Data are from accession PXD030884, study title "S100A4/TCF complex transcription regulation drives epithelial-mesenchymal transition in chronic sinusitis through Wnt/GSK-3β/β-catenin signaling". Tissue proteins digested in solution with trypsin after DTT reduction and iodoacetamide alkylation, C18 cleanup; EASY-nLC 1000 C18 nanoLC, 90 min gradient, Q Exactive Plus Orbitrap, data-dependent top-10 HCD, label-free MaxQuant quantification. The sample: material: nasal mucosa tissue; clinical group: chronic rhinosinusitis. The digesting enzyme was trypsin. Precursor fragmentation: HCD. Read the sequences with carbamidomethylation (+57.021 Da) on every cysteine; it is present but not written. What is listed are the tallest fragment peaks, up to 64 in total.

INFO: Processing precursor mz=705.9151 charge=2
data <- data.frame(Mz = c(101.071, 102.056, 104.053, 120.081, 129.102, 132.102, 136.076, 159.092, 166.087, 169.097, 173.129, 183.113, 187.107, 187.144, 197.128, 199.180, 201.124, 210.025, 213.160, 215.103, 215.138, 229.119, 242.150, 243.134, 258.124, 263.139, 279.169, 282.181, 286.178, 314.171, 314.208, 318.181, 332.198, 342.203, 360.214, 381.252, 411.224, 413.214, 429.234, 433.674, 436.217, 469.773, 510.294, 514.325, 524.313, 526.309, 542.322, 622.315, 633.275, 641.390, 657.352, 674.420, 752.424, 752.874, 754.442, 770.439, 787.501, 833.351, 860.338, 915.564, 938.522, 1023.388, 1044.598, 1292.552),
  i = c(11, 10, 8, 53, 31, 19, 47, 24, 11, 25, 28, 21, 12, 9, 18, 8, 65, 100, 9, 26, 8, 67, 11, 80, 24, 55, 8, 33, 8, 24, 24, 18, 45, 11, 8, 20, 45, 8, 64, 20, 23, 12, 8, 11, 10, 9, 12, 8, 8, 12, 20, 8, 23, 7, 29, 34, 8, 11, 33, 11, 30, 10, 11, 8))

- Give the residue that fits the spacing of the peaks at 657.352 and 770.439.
  The two peaks differ by 113.087; this matches leucine or isoleucine (L/I), residue mass 113.084.

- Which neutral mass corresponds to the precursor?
  Applying (m/z − 1.00728) × 2 yields 1409.816 Da.

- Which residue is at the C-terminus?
  Leucine or isoleucine [L/I].

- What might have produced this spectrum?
  QLSQSLLPAIVEL
Confidence in the match: 0.98

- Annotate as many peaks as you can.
  243.13 y2-H2O; 770.44 b7; 938.52 b9; 752.42 b7-H2O; 657.35 b6; 132.10 y1; 641.39 y6; 342.20 y3-H2O; 242.15 b2; 101.07 a1; 102.06 E immonium; 360.21 y3

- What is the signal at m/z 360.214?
  The m/z 360.214 peak is y3, meaning the last 3 residues (VEL), charge 1+.

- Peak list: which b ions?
  b2, b6, b7 and b9.

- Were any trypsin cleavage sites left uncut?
  Zero missed sites.

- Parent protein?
  Serine/threonine-protein phosphatase 2A 65 kDa regulatory subunit A alpha isoform (PPP2R1A, P30153), residues 399 to 411 (shared; other genes: 1).